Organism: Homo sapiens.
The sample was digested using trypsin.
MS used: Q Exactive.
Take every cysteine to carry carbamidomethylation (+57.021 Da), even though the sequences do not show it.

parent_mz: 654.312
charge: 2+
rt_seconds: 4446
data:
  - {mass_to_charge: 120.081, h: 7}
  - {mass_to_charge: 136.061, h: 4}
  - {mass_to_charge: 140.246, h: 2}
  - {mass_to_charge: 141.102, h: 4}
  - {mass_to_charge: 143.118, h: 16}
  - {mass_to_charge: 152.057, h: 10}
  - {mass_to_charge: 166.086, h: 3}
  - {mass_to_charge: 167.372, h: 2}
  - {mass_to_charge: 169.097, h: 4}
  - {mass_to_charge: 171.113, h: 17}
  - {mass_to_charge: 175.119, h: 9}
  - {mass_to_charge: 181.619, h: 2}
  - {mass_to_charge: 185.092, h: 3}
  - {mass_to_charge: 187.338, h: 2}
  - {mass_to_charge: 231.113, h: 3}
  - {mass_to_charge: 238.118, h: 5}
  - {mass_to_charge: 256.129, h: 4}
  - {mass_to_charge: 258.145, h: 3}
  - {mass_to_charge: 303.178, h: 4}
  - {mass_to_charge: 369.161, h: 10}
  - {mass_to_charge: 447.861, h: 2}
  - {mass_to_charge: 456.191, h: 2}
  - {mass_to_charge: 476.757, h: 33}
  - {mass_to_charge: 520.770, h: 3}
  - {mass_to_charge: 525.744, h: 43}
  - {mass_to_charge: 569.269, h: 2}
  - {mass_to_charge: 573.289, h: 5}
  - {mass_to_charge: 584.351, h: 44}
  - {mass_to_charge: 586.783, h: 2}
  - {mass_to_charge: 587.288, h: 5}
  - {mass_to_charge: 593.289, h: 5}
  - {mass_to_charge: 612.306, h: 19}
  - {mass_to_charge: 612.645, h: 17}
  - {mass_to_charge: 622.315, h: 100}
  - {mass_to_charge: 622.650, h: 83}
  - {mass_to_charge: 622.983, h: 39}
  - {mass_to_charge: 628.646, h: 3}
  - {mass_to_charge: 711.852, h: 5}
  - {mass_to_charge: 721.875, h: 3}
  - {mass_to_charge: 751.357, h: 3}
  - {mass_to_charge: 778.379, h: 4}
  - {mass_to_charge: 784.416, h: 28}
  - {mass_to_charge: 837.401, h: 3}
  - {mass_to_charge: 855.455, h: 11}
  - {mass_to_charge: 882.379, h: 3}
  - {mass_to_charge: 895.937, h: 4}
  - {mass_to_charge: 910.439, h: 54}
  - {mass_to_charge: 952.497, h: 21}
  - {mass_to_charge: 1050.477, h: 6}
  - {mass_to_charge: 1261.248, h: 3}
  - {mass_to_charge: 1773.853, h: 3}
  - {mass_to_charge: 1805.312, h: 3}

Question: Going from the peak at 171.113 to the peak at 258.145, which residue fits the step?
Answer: Peak-to-peak difference 87.032; matches serine (S), residue mass 87.032.

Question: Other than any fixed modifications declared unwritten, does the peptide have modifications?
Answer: Yes, it carries phosphorylation on S7.

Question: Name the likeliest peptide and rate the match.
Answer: GLSPAMS[Phospho]PALQR
Estimated probability: 0.99
Other possibilities: -

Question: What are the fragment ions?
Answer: y5 (584.351), y9^2+ (525.744), y9-H3PO4^2+ (476.757), y7-H3PO4 (784.416), y9-H3PO4 (952.497), b2 (171.113), a2 (143.118), y8-H3PO4 (855.455), y1 (175.119), y9 (1050.477), int. SPA-H2O (238.118), int. SPA (256.129), y2 (303.178), b3 (258.145), y7 (882.379), y6 (751.357)

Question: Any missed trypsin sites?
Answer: No site was missed.